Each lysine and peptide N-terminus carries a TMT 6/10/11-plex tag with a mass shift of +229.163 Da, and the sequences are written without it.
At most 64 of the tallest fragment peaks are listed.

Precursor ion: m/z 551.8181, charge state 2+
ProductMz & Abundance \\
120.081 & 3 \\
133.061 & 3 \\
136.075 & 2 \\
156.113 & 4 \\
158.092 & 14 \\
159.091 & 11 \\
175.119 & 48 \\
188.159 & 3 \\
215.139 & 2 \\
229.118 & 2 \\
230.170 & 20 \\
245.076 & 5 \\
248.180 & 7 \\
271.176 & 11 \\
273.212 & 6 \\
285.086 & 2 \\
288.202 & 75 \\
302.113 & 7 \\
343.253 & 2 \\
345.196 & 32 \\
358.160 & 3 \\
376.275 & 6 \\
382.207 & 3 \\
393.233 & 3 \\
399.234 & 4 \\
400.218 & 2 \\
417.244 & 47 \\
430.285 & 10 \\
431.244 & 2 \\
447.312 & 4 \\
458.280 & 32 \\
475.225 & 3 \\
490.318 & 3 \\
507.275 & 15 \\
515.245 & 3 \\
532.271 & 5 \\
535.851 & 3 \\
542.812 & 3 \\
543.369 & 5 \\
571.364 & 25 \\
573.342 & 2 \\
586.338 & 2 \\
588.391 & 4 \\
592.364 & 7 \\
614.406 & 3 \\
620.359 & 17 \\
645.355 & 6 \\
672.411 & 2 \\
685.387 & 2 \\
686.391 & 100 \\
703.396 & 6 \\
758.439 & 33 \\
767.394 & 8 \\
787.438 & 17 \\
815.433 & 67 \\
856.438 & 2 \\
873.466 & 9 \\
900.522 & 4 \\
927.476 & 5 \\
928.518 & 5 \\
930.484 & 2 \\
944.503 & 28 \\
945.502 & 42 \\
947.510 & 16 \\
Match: DLIDELR (50%); alternatively DLLDELR (50%)
These differ only by I and L, which have the same mass.
Peak assignments (top candidate): 686.39 b4 | 288.20 y2 | 815.43 b5 | 175.12 y1 | 417.24 y3 | 758.44 y6 | 345.20 b1 | 458.28 b2 | 571.36 b3 | 230.17 whole tag | 787.44 a5 | 158.09 y1-NH3 | 271.18 y2-NH3 | 430.29 a2 | 645.36 y5 | 928.52 b6 | 245.08 int DE | 532.27 y4 | 543.37 a3 | 900.52 a6 | 399.23 y3-H2O | 515.25 y4-NH3 | 542.81 precursor-H2O 2+ | 358.16 int IDE | 400.22 y3-NH3 | 229.12 int ID

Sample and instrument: Species sampled: Drosophila melanogaster. The proteins were cleaved with trypsin. Note that the data were acquired on Orbitrap Fusion with HCD fragmentation.